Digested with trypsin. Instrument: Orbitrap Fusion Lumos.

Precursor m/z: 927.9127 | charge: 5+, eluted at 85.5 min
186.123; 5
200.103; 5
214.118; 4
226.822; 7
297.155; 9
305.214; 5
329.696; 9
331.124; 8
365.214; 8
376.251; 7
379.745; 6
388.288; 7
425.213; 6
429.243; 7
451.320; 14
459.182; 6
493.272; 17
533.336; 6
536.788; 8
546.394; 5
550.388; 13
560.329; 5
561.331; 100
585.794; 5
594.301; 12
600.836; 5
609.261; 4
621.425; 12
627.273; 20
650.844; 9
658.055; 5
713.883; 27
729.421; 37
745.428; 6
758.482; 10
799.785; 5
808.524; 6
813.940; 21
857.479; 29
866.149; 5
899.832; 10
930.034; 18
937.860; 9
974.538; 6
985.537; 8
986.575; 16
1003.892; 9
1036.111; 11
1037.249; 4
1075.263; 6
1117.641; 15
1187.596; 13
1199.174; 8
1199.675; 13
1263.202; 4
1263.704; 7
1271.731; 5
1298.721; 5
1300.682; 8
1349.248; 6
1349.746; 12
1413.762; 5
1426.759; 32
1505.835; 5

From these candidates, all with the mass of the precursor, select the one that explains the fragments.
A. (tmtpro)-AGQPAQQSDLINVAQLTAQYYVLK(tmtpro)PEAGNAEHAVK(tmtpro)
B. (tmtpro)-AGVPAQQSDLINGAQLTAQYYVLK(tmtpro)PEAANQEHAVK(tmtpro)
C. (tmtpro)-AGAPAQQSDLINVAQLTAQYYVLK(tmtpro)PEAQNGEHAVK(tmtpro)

Best fit: A
Matches (b and y ions) = 30 for A, 10 for B and 6 for C.

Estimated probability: 99%
Fragment assignments: 186.123 [internal NV-CO]; 200.103 [internal AQ]; 214.118 [internal NV]; 297.155 [internal QPA]; 305.214 [tag ion]; 331.124 [internal QSD]; 376.251 [b1]; 379.745 [y4++]; 425.213 [internal QPAQ]; 451.320 [y1]; 459.182 [internal QQSD]; 533.336 [a3]; 546.394 [internal LK(tmtpro)]; 550.388 [y2]; 561.331 [b3]; 600.836 [y9++]; 621.425 [y3]; 627.273 [internal PAQQSD]; 658.055 [y13+++]; 713.883 [y11++]; 729.421 [b5]; 745.428 [y15+++]; 758.482 [y4]; 799.785 [y16+++]; 808.524 [internal YVLK(tmtpro)]; 857.479 [b6]; 866.149 [y18+++]; 899.832 [y19+++]; 930.034 [y12++]; 985.537 [b7]; 986.575 [y13++]; 1003.892 [y22+++]; 1036.111 [y14++]; 1117.641 [y15++]; 1187.596 [b9]; 1199.174 [y16++]; 1199.675 [y16++ M+1]; 1263.202 [y17++]; 1263.704 [y17++ M+1]; 1298.721 [y18++]; 1300.682 [b10]; 1349.248 [y19++]; 1349.746 [y19++ M+1]; 1413.762 [b11]; 1426.759 [y11]